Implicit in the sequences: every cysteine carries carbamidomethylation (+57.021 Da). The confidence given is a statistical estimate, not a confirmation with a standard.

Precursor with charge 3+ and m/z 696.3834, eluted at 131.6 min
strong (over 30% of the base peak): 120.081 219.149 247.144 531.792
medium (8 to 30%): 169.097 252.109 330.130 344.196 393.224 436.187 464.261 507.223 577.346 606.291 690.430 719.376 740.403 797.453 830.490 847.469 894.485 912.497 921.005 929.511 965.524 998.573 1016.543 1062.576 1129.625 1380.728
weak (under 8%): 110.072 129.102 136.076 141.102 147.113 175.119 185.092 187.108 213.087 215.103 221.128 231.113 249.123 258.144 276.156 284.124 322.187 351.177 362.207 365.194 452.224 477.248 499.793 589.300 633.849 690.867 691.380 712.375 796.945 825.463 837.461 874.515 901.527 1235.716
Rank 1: FVFTLVGGHISPLLVACEK
Assignment confidence: high, 99%
Modified residues: only the fixed ones | Precursor mass error: -0.1 ppm | Intensity explained: 62% | Bond coverage: 15 of 18 | From protein: 2-hydroxyacyl-CoA lyase 2 (Ilvbl, Q8BU33) | Residues: 69-87 | Precursor neutral mass: 2086.128 Da
Annotated peaks: 147.113 y1; 276.156 y2; 436.187 y3; 507.223 y4; 606.291 y5; 719.376 y6; 929.511 y8; 1016.543 y9; 1129.625 y10; 633.849 y11 2+; 1380.728 y13; 690.867 y13 2+; 740.403 y14 2+; 796.945 y15 2+; 847.469 y16 2+; 921.005 y17 2+; 247.144 b2; 129.102 y1-H2O; 258.144 y2-H2O; 477.248 b4-H2O; 219.149 a2; 185.092 SP internal; 221.128 FT-CO internal; 231.113 FT-H2O internal; 249.123 FT internal; 252.109 GGH internal; 344.196 FTL-H2O internal; 351.177 VGGH internal; 362.207 FTL internal; 365.194 GGHI internal; 110.072 immonium H; 120.081 immonium F; 797.453 y15 2+ 13C
Another precursor seems to contribute: VDDPAGM(+15.99)LLAAFR [z=2] - 175.119 y1; 215.103 b2; 322.187 y2; 330.130 b3; 393.224 y3; 464.261 y4; 577.346 y5; 690.430 y6; 837.461 y7; 894.485 y8; 965.524 y9; 1062.576 y10

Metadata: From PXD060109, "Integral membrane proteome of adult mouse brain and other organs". Sampled organism(s): Mus musculus. Sample conditions: genotype: wild type; material: intestine; extract: integral membrane fraction (carbonate-extracted); time: adult. The digesting enzyme was trypsin.